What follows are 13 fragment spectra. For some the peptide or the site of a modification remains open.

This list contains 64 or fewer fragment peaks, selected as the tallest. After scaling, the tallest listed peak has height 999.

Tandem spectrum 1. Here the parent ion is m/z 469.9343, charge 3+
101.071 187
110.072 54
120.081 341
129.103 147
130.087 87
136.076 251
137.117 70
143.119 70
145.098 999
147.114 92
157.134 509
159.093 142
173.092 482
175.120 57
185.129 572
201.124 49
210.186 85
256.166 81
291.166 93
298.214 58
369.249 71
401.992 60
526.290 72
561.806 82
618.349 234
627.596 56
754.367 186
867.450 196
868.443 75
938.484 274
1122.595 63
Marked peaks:
- 101.07: imm Q
- 129.10: y(1)-H2O
- 130.09: y(1)-NH3
- 145.10: a(2)
- 147.11: y(1)
- 157.13: int(AL-CO)
- 173.09: b(2)
- 185.13: int(AL)
- 256.17: int(ALA)
- 291.17: y(3)
- 298.21: int(LAL)
- 369.25: int(ALAL)
- 526.29: y(10)++
- 561.81: y(11)++
- 618.35: y(12)++
- 754.37: y(7)
- 867.45: y(8)
- 938.48: y(9)
- 1122.60: y(11)
Match: TALALAIAQELGSK and a sodium ion in place of a proton (+21.982 Da), position not fixed by the fragments (prob. 0.90)
Protein: RuvB-like 1 (RUVBL1, Q9Y265)
Precursor neutral mass: 1406.781 Da

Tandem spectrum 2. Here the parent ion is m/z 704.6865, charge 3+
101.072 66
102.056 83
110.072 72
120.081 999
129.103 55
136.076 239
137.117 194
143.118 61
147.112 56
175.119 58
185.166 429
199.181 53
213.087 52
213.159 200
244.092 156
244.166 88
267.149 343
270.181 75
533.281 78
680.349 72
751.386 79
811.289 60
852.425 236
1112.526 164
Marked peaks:
- 101.07: imm Q
- 102.06: imm E
- 120.08: imm F
- 136.08: imm Y
- 137.12: y(1)-H2O
- 185.17: a(2)
- 213.16: b(2)
- 244.09: int(DQ)
- 270.18: b(3)
- 533.28: y(5)
- 680.35: y(6)
- 751.39: y(7)
- 852.43: y(8)
Match: IVGLDQVTGM[Oxidation]TETAFGSAYK[Label:13C(6)15N(2)] (prob. 0.90)
Precursor error: +1.9 ppm
Protein: Myosin-10 (MYH10, P35580)
Precursor neutral mass: 2111.038 Da

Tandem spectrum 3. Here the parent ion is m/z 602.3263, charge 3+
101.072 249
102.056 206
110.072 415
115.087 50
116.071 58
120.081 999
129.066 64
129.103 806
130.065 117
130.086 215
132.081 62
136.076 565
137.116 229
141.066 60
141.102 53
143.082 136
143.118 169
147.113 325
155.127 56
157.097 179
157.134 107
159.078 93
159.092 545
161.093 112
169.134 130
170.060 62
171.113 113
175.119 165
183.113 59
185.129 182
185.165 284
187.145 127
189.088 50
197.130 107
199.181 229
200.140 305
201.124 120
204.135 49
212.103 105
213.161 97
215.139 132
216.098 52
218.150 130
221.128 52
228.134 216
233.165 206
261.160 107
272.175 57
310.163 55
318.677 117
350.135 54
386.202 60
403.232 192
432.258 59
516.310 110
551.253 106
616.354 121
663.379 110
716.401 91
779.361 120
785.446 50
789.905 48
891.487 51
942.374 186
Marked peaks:
- 101.07: imm Q
- 110.07: imm H
- 120.08: imm F
- 137.12: y(1)-H2O
- 155.13: y(1)
- 159.09: imm W
- 161.09: a(2)
- 189.09: b(2)
- 272.18: y(4)++
- 616.35: y(11)++
- 785.45: y(7)
Match: TSWAGAPVHLGQGQFLK[Label:13C(6)15N(2)] (prob. 0.25)
Precursor neutral mass: 1803.957 Da

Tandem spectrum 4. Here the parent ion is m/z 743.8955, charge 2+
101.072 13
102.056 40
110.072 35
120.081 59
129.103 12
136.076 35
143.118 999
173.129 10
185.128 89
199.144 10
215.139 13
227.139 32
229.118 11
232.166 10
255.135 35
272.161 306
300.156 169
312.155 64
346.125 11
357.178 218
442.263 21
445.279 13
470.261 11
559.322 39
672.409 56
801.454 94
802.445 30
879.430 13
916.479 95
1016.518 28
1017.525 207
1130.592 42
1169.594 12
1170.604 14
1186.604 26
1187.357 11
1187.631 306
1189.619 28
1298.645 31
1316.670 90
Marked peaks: no ion series assigned
Match: unassigned
Precursor neutral mass: 1485.776 Da

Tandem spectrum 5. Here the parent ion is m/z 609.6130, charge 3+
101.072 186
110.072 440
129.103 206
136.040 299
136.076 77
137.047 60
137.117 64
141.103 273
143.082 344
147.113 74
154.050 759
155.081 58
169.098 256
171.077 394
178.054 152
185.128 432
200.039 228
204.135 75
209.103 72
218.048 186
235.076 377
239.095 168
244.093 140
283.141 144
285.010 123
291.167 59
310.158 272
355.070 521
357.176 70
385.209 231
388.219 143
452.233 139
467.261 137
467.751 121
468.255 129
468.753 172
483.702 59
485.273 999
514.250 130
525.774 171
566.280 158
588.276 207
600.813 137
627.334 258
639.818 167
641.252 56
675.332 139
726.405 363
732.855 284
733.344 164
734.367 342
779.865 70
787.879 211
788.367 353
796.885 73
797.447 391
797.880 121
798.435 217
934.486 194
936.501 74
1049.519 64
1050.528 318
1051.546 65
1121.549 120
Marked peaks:
- 101.07: imm Q
- 110.07: imm H
- 171.08: b(2)-CH4SO
- 185.13: y(1)
- 235.08: b(2)
- 385.21: y(3)
- 467.75: y(8)++
- 468.26: y(8)++ isotope
- 514.25: y(4)
- 627.33: y(5)
- 639.82: y(11)++
- 675.33: y(12)++
- 726.41: y(6)
- 732.86: y(13)++
- 787.88: y(14)-H2O++
- 788.37: y(14)-NH3++
- 796.89: y(14)++
- 797.45: y(7)
- 934.49: y(8)
- 1049.52: y(9)
Match: SM[Oxidation]QDATQDHAVLEAER[Label:13C(6)15N(4)] (prob. 0.99)
Precursor error: +1.7 ppm
Protein: Cingulin (CGN, Q9P2M7)
Precursor neutral mass: 1825.817 Da

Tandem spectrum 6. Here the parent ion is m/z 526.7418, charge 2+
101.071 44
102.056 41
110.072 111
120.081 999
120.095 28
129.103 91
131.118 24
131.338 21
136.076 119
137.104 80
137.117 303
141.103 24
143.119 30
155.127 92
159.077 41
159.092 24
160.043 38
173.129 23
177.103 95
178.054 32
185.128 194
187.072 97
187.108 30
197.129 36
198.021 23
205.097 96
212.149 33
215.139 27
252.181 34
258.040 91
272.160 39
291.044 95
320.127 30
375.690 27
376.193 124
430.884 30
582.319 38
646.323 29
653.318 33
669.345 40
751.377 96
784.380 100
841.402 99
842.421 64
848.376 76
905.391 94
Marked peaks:
- 120.08: imm F
- 177.10: a(2)
- 185.13: y(1)
- 205.10: b(2)
- 320.13: b(3)
- 646.32: y(5)
- 784.38: y(7)-CH4SO
- 841.40: y(8)-CH4SO
- 848.38: y(7)
- 905.39: y(8)
Match: FGDSNTVM[Oxidation]R[Label:13C(6)15N(4)] (prob. 0.98)
Precursor error: +5.5 ppm
Protein: Desmoplakin (DSP, P15924)
Precursor neutral mass: 1051.469 Da

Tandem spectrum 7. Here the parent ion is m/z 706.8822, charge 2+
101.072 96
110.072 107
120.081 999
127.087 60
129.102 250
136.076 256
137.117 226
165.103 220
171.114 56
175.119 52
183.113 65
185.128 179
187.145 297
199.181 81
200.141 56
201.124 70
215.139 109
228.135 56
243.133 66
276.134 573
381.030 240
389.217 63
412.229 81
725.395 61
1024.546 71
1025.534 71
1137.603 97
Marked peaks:
- 101.07: imm Q
- 120.08: imm F
- 137.12: y(1)-H2O
- 171.11: int(AV)
- 185.13: int(LA)
- 215.14: int(LE-CO)
- 243.13: int(LE)
- 276.13: b(2)
- 389.22: b(3)
- 412.23: y(3)
- 725.40: y(6)
- 1024.55: y(9)
- 1137.60: y(10)
Match: FQLAVEALEQEK[Label:13C(6)15N(2)] (prob. 0.70)
Precursor neutral mass: 1411.750 Da

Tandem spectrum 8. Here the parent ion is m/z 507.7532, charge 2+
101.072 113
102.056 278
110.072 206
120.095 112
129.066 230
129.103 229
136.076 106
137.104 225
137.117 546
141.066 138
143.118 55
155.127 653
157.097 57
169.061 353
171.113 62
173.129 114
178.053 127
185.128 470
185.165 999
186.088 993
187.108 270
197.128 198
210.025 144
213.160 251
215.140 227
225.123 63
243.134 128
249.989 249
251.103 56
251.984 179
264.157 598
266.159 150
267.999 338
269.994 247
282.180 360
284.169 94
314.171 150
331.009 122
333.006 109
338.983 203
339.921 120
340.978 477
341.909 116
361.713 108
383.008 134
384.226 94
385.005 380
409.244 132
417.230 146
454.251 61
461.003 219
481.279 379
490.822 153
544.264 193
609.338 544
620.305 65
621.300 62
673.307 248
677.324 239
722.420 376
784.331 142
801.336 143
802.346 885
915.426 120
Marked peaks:
- 102.06: imm E
- 185.13: y(1)
- 185.17: a(2)
- 213.16: b(2)
- 314.17: y(2)
- 544.26: y(4)
- 673.31: y(5)
- 784.33: y(6)-H2O
- 802.35: y(6)
- 915.43: y(7)
Match: VIEETEER[Label:13C(6)15N(4)] (prob. 0.99)
Precursor error: +1.4 ppm
Protein: Epiplakin (EPPK1, P58107)
Precursor neutral mass: 1013.492 Da

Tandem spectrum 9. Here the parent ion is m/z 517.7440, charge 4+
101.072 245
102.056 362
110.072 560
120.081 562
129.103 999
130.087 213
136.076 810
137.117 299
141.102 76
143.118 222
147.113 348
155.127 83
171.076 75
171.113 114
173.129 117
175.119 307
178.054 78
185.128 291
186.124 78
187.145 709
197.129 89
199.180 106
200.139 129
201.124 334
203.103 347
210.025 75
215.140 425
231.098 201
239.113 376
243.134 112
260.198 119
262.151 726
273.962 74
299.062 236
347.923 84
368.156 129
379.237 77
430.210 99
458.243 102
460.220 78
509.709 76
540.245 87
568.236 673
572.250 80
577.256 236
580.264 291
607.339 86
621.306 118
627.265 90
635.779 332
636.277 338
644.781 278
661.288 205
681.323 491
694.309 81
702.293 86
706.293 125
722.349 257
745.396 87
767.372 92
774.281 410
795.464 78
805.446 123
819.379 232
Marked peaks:
- 102.06: imm E
- 110.07: imm H
- 136.08: imm Y
- 185.13: y(1)
- 239.11: b(2)
- 368.16: b(3)
- 430.21: y(6)++
- 458.24: y(3)
- 540.25: a(5)
- 568.24: b(5)
- 580.26: y(9)++
- 621.31: y(4)
- 635.78: y(10)-H2O++
- 636.28: y(10)-NH3++
- 644.78: y(10)++
- 681.32: b(6)
- 722.35: y(5)
Match: THEAEIVEGENHTYC[Carbamidomethyl]IR[Label:13C(6)15N(4)] (prob. 0.99)
Precursor error: +5.5 ppm
Protein: Filamin-A (FLNA, P21333)
Precursor neutral mass: 2066.947 Da

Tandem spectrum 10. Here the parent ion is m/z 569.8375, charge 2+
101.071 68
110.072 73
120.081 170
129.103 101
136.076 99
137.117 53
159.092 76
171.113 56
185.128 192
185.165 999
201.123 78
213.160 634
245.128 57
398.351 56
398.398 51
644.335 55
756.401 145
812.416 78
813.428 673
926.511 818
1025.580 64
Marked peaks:
- 129.10: y(1)-H2O
- 136.08: imm Y
- 185.17: a(2)
- 213.16: b(2)
- 813.43: y(6)
- 926.51: y(7)
- 1025.58: y(8)
Match: LVLYDRPLK + a sodium ion in place of a proton (+21.982 Da) (site open) (prob. 0.40)
Precursor neutral mass: 1137.660 Da

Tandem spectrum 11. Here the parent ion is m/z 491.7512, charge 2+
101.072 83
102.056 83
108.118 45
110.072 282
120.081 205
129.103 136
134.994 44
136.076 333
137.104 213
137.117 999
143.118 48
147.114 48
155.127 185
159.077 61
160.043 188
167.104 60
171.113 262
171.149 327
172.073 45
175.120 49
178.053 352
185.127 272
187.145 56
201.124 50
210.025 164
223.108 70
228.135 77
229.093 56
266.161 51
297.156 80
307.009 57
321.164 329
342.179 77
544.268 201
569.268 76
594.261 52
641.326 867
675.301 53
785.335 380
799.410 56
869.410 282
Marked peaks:
- 143.12: a(2)
- 171.11: b(2)
- 185.13: y(1)
- 228.14: b(3)
- 229.09: int(GGN)
- 321.16: y(6)++
- 342.18: b(4)
- 544.27: y(5)
- 641.33: y(6)
- 869.41: y(9)
Match: LGGNPGTNSR[Label:13C(6)15N(4)] (prob. 0.99)
Precursor error: +1.1 ppm
Protein: SWI/SNF-related matrix-associated actin-dependent regulator of chromatin subfamily E member 1 (SMARCE1, Q969G3)
Precursor neutral mass: 981.488 Da

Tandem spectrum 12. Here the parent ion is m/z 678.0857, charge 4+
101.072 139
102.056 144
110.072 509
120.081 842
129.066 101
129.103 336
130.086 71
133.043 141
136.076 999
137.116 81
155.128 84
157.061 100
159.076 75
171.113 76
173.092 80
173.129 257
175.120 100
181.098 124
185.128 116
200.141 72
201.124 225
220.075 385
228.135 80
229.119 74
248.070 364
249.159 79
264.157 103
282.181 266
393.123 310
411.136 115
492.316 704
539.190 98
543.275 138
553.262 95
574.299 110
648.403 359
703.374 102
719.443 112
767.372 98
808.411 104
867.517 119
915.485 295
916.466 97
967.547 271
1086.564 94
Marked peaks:
- 101.07: imm Q
- 102.06: imm E
- 110.07: imm H
- 120.08: imm F
- 129.07: int(AG)
- 133.04: a(1)
- 136.08: imm Y
- 173.13: int(TV-CO)
- 185.13: y(1)
- 201.12: int(TV)
- 220.08: a(2)
- 228.14: int(AGV)
- 248.07: b(2)
- 282.18: y(2)
- 393.12: b(3)-H2O
- 411.14: b(3)
- 492.32: y(4)
- 539.19: b(4)
- 648.40: y(6)
- 719.44: y(7)
- 967.55: y(9)
Match: C[Carbamidomethyl]SYQPTM[Oxidation]EGVHTVHVTFAGVPIPR[Label:13C(6)15N(4)] (prob. 0.90)
Precursor error: +2.2 ppm
Protein: Filamin-A (FLNA, P21333)
Precursor neutral mass: 2708.314 Da

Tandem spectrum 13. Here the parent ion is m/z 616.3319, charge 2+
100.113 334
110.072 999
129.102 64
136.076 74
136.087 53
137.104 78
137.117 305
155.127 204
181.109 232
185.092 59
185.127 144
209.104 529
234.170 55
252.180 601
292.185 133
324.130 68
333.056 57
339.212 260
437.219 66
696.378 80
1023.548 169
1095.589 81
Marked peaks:
- 110.07: imm H
- 137.12: y(1)-H2O
- 155.13: y(1)
- 181.11: a(2)
- 209.10: b(2)
- 292.19: y(2)
- 324.13: b(3)
- 437.22: b(4)
- 696.38: y(6)
- 1023.55: y(9)
Match: HADIVTTTTHK[Label:13C(6)15N(2)] (prob. 0.99)
Precursor error: +3.6 ppm
Protein: Serine hydroxymethyltransferase, mitochondrial (SHMT2, P34897)
Precursor neutral mass: 1230.649 Da

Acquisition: Conditions of this sample: organism: Homo sapiens; hepatitis C virus; strain: Huh7.5; material: cell lysate streptavidin pull-down; extract: biotinylated proteins, streptavidin enrichment, in-gel trypsin digest. Digestion of the proteins employed trypsin. Note that the data were acquired on Q Exactive with HCD fragmentation.